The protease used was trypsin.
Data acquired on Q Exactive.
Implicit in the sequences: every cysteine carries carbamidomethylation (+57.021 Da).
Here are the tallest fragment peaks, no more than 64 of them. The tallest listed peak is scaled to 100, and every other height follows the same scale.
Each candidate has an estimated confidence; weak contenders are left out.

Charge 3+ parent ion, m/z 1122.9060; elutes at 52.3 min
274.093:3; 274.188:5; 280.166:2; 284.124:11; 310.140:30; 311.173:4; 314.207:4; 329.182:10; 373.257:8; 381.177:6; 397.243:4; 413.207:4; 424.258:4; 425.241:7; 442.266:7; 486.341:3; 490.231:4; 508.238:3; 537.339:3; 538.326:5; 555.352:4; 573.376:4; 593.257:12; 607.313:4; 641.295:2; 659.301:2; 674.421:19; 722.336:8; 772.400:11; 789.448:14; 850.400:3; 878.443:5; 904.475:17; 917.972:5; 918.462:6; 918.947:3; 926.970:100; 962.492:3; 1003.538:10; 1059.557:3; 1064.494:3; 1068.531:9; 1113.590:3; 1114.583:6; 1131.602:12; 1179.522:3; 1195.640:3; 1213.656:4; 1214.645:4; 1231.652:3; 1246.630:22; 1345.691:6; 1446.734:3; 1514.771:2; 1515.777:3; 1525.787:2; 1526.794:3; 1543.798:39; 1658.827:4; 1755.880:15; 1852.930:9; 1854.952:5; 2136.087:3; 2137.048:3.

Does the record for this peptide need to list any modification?
No modification to report.

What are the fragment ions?
926.97 y17++, 1543.80 y14, 310.14 int PPD, 1246.63 y11, 674.42 y6, 904.48 y8, 1755.88 y16, 789.45 y7, 1131.60 y10, 593.26 int PDAPPD, 772.40 y14++, 284.12 int APD, 1003.54 y9, 329.18 b3, 1852.93 y17, 1068.53 y20++, 373.26 y3, 442.27 b4, 425.24 b4-NH3, 918.46 y17-NH3++, 1345.69 y12, 381.18 int PDAP, 1114.58 y10-NH3, 274.19 y2, 917.97 y17-H2O++, 878.44 y16++, 538.33 b5-NH3, 424.26 b4-H2O, 314.21 int SLI, 1658.83 y15, 413.21 int DPTV, 607.31 int PPDPTV, 573.38 y5, 555.35 b5, 311.17 b3-H2O, 1446.73 y13, 537.34 b5-H2O, 962.49 y18++, 508.24 int PPDPT, 1113.59 y10-H2O, 1231.65 b12, 486.34 y4, 1515.78 b15 13C, 1526.79 y14-H2O 13C, 1514.77 b15, 1525.79 y14-H2O

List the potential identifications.
QSLILSTSQTTAPDAPPDPTVDQVDDTSIVVR
Certainty: secure
Alternative assignments: nothing close

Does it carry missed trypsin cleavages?
Missed cleavages: none.

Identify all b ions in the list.
b3, b4, b5, b12 and b15.

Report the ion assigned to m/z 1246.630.
You are looking at y11 at m/z 1246.630, which corresponds to the last 11 residues (DQVDDTSIVVR), charge 1+.

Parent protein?
Fibronectin (Fn1, P11276), residues 798 to 829.